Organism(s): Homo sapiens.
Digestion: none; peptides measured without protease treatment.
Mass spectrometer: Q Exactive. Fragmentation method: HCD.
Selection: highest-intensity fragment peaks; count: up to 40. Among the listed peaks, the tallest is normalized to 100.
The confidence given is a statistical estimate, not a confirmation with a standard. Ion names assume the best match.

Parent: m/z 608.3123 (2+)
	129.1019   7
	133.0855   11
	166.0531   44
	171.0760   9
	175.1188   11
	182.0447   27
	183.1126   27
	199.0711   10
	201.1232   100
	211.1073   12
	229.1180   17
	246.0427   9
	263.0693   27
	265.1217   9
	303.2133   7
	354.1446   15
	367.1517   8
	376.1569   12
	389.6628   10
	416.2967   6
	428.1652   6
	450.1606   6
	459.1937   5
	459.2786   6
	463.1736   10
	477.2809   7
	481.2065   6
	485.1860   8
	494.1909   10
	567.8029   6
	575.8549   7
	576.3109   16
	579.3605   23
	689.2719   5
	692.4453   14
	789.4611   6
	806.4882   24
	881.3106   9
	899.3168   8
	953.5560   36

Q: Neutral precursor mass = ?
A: The m/z less the proton mass (1.00728), all multiplied by 2, is 1214.610 Da.

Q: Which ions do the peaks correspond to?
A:
* 175.1188 = y1 +R
* 303.2133 = y2 +K
* 416.2967 = y3 +I
* 579.3605 = y4 +Y
* 692.4453 = y5 +I
* 806.4882 = y6 +N
* 953.5560 = y7 +F
* 477.2809 = y7^2
* 263.0693 = b2 +DM(+15.99)
* 789.4611 = y6-NH3
* 199.0711 = b2-CH4SO
* 576.3109 = prec-CH4SO^2

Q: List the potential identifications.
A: DM(+15.99)FNIYIKR, probability 99%